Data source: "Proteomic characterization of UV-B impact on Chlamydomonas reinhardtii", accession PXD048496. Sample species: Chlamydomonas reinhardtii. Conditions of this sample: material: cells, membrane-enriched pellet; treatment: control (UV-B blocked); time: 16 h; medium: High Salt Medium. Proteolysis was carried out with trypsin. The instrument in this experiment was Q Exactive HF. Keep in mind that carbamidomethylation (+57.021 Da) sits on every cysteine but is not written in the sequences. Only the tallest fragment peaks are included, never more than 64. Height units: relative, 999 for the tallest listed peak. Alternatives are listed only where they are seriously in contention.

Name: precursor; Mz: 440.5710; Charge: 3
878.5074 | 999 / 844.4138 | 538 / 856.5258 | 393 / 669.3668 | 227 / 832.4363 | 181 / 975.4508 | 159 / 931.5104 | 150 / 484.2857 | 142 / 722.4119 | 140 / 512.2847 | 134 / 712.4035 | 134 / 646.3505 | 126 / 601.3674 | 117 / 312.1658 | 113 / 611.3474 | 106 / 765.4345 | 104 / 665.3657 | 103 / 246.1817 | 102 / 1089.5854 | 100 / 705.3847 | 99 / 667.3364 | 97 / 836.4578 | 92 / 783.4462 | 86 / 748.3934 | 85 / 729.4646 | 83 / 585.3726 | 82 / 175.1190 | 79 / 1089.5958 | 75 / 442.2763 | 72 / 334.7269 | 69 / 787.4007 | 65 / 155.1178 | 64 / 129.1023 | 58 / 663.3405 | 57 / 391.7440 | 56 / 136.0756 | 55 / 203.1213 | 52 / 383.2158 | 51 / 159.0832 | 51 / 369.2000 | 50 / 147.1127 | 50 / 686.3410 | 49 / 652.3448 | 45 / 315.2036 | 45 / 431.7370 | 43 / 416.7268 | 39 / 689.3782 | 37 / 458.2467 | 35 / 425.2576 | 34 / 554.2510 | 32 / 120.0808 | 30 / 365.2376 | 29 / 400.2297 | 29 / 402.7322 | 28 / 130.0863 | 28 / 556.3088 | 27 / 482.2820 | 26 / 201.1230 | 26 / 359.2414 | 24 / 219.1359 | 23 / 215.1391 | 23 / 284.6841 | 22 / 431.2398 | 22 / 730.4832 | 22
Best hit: VMGTSDVRLDVK - fairly high, 90%
Elemental formula: C55H98N16O19S; Error: -0.2 ppm; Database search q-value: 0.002; Neutral mass: 1318.691 Da
Peaks accounted for:
m/z 129.1023: y1-H2O
m/z 130.0863: y1-NH3
m/z 147.1127: y1
m/z 203.1213: a2
m/z 246.1817: y2
m/z 365.2376: y6^2
m/z 729.4646: y6
m/z 931.5104: y8
m/z 1089.5854: y10